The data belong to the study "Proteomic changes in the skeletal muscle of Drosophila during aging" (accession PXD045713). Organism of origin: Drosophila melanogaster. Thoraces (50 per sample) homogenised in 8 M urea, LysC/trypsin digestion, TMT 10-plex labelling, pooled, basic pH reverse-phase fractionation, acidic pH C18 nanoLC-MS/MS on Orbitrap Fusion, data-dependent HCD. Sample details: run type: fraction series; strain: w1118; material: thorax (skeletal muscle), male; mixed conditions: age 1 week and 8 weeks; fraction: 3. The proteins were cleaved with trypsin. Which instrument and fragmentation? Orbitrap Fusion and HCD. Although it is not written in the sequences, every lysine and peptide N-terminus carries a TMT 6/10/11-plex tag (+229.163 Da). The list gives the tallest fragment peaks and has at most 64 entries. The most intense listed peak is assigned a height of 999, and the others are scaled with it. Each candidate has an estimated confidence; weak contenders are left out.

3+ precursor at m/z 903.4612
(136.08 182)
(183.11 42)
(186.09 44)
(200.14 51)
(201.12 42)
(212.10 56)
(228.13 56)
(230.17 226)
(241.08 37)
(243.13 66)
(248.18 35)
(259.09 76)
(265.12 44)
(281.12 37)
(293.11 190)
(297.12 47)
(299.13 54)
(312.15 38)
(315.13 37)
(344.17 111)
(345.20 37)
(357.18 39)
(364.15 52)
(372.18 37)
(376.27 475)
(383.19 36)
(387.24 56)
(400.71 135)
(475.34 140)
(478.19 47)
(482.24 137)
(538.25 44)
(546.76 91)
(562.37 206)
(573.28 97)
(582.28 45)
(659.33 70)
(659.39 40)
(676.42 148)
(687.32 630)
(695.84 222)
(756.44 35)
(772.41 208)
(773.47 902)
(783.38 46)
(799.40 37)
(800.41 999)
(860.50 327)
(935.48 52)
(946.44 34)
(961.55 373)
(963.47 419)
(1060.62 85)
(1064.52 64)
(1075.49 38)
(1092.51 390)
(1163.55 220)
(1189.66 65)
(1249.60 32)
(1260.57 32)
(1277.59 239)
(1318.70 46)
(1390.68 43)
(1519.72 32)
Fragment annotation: 376.27 -> y1 | 475.34 -> y2 | 562.37 -> y3 | 676.42 -> y4 | 773.47 -> y5 | 387.24 -> y5++ | 860.50 -> y6 | 961.55 -> y7 | 1060.62 -> y8 | 1189.66 -> y9 | 1318.70 -> y10 | 345.20 -> b1 | 573.28 -> b3 | 687.32 -> b4 | 800.41 -> b5 | 963.47 -> b6 | 1092.51 -> b7 | 1163.55 -> b8 | 1277.59 -> b9 | 1390.68 -> b10 | 1519.72 -> b11 | 659.39 -> y4-NH3 | 756.44 -> y5-NH3 | 783.38 -> b5-NH3 | 946.44 -> b6-NH3 | 1075.49 -> b7-NH3 | 1260.57 -> b9-NH3 | 659.33 -> a4 | 772.41 -> a5 | 935.48 -> a6 | 1064.52 -> a7 | 1249.60 -> a9 | 183.11 -> internal VT-H2O | 186.09 -> internal AN | 200.14 -> internal NI-CO | 201.12 -> internal VT | 212.10 -> internal PN | 228.13 -> internal NI | 241.08 -> internal EE-H2O | 243.13 -> internal LE | 259.09 -> internal EE | 265.12 -> internal YE-CO | 281.12 -> internal SPN-H2O | 293.11 -> internal YE | 297.12 -> internal EAN-H2O | 299.13 -> internal SPN | 315.13 -> internal EAN | 357.18 -> internal NLE | 364.15 -> internal YEA | 372.18 -> internal LEE | 478.19 -> internal YEAN | 136.08 -> immonium Y | 230.17 -> intact tag
Match: DNNNIYEANLEEVTSPNSVK - near certain
Calculated mass: 2707.3706 Da; Mass error: -3.3 ppm; Intensity explained: 90%; Neutral mass: 2707.362 Da; Residues whose order the peaks leave open: none